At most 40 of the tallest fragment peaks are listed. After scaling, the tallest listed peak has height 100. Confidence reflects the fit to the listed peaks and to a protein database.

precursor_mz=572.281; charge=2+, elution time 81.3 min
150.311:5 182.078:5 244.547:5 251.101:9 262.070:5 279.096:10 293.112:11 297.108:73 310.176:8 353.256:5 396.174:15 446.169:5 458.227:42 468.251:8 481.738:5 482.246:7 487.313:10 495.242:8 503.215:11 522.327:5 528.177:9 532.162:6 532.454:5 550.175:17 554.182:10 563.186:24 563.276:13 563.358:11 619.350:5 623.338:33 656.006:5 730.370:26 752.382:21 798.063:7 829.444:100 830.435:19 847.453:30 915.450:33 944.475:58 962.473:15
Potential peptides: {"EVYEKVVDY": "firm, 99%"}
Theoretical neutral mass: 1142.5496 Da
Intensity explained: 75%
Cleavages seen: 7 of 8
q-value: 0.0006
Protein match: Zinc finger protein 292 (ZNF292, O60281)
Residues: 477-485
Protein's organism: Homo sapiens
Measured neutral mass: 1142.547 Da
Order not fixed by the main ion series: E1-V2
Peaks accounted for:
150.311 5 none
182.078 5 y1
244.547 5 none
251.101 9 none
262.070 5 none
279.096 10 y2-H2O
293.112 11 int YE
297.108 73 y2
310.176 8 none
353.256 5 none
396.174 15 y3
446.169 5 none
458.227 42 y7^2
468.251 8 none
481.738 5 b8^2
482.246 7 none
487.313 10 none
495.242 8 y4
503.215 11 b4-H2O
522.327 5 none
528.177 9 none
532.162 6 none
532.454 5 none
550.175 17 none
554.182 10 none
563.186 24 none
563.276 13 precursor-H2O^2
563.358 11 none
619.350 5 none
623.338 33 y5
656.006 5 none
730.370 26 b6-H2O
752.382 21 y6
798.063 7 none
829.444 100 b7-H2O
830.435 19 b7-NH3
847.453 30 b7
915.450 33 y7
944.475 58 b8-H2O
962.473 15 b8

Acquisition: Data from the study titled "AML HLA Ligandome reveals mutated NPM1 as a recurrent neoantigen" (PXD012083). The sample under study is from Homo sapiens. The sample: material: peripheral blood mononuclear cells; clinical group: acute myeloid leukemia; extract: HLA-bound peptides (immunoprecipitation). No enzymatic digestion preceded the measurement of these peptides. Method used for fragmentation: CID.